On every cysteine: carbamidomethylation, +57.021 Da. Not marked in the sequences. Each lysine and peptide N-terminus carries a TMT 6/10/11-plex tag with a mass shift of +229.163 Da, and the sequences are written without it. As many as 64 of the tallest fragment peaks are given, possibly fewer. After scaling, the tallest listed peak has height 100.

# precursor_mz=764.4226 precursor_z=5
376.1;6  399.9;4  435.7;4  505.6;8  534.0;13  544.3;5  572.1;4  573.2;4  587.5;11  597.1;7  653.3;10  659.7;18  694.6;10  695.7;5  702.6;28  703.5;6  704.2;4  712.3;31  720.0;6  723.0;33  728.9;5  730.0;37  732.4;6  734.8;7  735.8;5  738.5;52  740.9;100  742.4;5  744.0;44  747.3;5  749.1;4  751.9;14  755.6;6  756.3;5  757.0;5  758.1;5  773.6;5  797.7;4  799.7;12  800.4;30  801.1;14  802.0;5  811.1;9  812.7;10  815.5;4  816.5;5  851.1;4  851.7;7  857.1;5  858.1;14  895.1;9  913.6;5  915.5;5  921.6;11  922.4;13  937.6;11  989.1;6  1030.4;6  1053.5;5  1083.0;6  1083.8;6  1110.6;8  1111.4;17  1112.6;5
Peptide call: KKTEEVEVESEEDPILEHPPENPVK - weak
Marked peaks: 505.6 (y_7²⁺) | 534.0 (y_12³⁺) | 587.5 (b_1) | 730.0 (y_17³⁺) | 740.9 (b_13³⁺) | 800.4 (y_12²⁺) | 811.1 (b_15³⁺) | 815.5 (y_5) | 922.4 (y_14²⁺) | 937.6 (b_18³⁺) | 1110.6 (b_13²⁺)

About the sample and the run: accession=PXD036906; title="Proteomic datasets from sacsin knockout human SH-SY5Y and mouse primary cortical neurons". Sample source (organism): Mus musculus. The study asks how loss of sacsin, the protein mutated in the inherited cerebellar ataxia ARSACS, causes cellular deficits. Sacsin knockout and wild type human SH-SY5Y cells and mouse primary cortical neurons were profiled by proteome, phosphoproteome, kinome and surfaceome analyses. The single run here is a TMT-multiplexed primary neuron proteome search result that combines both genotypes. The enzyme used for digestion was trypsin. Fragmentation used: CID. Fragment masses are of low resolution, good to about 0.5 m/z.